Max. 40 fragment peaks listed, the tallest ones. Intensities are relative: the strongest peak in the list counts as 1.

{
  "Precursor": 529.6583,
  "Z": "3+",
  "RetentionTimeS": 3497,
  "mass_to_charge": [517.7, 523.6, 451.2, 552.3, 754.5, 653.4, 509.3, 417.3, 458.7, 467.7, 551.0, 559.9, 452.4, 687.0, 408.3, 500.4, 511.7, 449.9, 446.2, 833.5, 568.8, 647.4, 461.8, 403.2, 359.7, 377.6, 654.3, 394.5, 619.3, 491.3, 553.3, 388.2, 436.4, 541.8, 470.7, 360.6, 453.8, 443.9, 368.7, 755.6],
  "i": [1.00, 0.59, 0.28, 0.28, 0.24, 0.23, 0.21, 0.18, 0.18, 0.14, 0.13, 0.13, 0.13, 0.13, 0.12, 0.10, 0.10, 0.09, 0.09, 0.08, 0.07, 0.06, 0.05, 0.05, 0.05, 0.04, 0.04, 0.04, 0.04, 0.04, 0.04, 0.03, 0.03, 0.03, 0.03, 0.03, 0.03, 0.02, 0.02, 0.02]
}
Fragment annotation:
451.2	y1
552.3	y2
653.4	y3
754.5	y4
377.6	y4^2
470.7	y6^2
687.0	y7^2
647.4	b3
833.5	b5
417.3	b5^2
467.7	b6^2
568.8	b8^2
408.3	b5-H2O^2
509.3	b7-H2O^2
559.9	b8-H2O^2
619.3	a3
523.6	precursor-H2O^3
553.3	y2 isotope
654.3	y3 isotope
755.6	y4 isotope
Proposed peptides: {"TLK[+304.2071]GETTTK[+304.2071]": "99%"}
Molecular formula: C57[13C]14H125N13[15N]4O22
Calculated mass: 1585.9536 Da
Error: -0.3 ppm
Bonds covered: 6 of 8
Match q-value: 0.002
Organism: Streptococcus sp.

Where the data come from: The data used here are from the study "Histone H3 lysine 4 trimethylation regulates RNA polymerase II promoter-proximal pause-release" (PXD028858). The sample is from Mus musculus. Cell lysates immunoprecipitated with anti-RNAPII (8WG16) or IgG, on-bead trypsin/LysC digestion, TMTpro labelling, pooled, high-pH reversed-phase fractionation into 4 fractions plus unfractionated; nanoAcquity LC on Orbitrap Fusion Lumos. Experimental condition: strain: E14 embryonic stem cells, DPY30-mAID; material: cells; extract: immunoprecipitate; mixed conditions: vehicle (DMSO) 0 h and auxin 8 h; anti-RNA polymerase II and IgG control pull-downs. The proteins were cleaved with trypsin. Fragmentation by CID; spectra measured on Orbitrap Fusion Lumos. Expect fragment mass errors of up to 0.5 m/z.